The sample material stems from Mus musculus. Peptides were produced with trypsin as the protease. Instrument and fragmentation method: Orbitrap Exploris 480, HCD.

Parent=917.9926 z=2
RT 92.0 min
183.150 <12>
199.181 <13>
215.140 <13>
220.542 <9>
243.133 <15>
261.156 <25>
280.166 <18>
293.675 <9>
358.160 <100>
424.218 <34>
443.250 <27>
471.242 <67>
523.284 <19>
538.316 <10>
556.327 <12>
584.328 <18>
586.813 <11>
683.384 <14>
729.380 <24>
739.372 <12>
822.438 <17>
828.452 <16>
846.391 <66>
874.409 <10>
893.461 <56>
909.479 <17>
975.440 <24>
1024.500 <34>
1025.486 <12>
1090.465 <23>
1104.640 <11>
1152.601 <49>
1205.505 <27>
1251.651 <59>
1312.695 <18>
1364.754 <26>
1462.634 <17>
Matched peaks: 261.16 y2 | 424.22 y3 | 523.28 y4 | 739.37 y6 | 909.48 y8 | 1024.50 y9 | 1152.60 y10 | 1251.65 y11 | 1364.75 y12 | 243.13 b2 | 358.16 b3 | 471.24 b4 | 584.33 b5 | 683.38 b6 | 1312.70 b12 | 215.14 a2 | 443.25 a4
Match: LEDLIVKDGLTDVYNK
Estimated confidence: confident
Other candidates: n/a
Mods: none
Formula: C82H135N19O28
Calculated monoisotopic mass: 1833.9724 Da
Matched intensity: 58%
Bond coverage: 11 of 15
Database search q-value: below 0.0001
From protein: Acetyl-CoA acetyltransferase, mitochondrial (Acat1, Q8QZT1)
Organism: Mus musculus
Neutral mass: 1833.971 Da